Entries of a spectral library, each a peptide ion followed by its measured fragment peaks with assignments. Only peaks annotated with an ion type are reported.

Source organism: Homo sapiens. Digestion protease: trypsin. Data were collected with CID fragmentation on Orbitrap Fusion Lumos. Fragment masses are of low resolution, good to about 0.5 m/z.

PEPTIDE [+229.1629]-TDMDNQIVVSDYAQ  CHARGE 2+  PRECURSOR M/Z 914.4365
381.15 [3.4] y3
496.13 [3.3] y4
565.16 [4.0] y5-H2O
583.18 [32.9] y5
682.29 [44.9] y6
683.31 [3.8] y6 M+1
692.35 [10.4] b4
781.37 [33.2] y7
782.22 [2.9] y7 M+1
894.44 [5.8] y8
905.51 [3.6] precursor-H2O 2+
934.43 [8.7] b6
1047.47 [47.0] b7
1048.31 [2.5] b7 M+1
1136.51 [2.9] y10
1146.59 [77.2] b8
1147.67 [3.8] b8 M+1
1245.60 [100.0] b9
1246.44 [7.9] b9 M+1
1251.62 [4.2] y11
1332.65 [13.4] b10
1447.64 [12.6] b11
1610.62 [13.5] b12
1681.69 [13.4] b13
Match confidence: high, 99%

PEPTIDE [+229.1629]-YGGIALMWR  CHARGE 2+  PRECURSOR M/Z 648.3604
344.18 [21.0] y2-NH3
365.13 [10.9] a1
393.21 [30.1] b1
450.26 [8.1] b2
507.18 [13.1] b3
605.35 [10.2] y4
620.37 [33.1] b4
639.28 [100.0] precursor-H2O 2+
676.35 [16.1] y5
691.39 [58.8] b5
804.44 [64.9] b6
846.38 [16.0] y7
903.44 [61.9] y8
935.49 [89.7] b7
1093.58 [9.1] a8
1121.52 [23.5] b8
Match confidence: high, 99%